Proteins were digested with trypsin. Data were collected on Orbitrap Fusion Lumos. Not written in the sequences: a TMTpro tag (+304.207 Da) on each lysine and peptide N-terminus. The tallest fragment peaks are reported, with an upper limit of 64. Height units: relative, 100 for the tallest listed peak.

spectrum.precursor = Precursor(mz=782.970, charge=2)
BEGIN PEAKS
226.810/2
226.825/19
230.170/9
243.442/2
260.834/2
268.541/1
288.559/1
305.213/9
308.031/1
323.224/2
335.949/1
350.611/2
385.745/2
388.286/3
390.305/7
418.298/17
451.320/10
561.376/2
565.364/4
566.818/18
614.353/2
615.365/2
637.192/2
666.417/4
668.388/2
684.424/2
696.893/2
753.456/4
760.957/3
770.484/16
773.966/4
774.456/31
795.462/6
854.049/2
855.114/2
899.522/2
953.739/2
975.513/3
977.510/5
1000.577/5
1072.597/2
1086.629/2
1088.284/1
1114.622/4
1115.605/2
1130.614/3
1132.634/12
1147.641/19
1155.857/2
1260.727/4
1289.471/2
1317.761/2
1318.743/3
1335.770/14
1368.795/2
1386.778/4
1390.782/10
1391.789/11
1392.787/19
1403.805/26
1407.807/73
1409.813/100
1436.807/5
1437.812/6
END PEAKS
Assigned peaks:
451.320	y1 +K
770.484	y3 +YR
899.522	y4 +E
1000.577	y5 +T
1147.641	y6 +F
418.298	b1 +I
565.364	b2 +F
666.417	b3 +T
795.462	b4 +E
1114.622	b6 +YR
753.456	y3-17
1130.614	y6-17
390.305	a1
1086.629	a6
773.966	precursor-18^2+
774.456	precursor-17^2+
305.213	cleaved tag
Interpretation: IFTEYRK, very strong
Formula: C61[13C]14H119N13[15N]4O18
Backbone bonds with an ion: 5 of 6
Measured neutral mass: 1563.925 Da
Order taken from the database: Y5-R6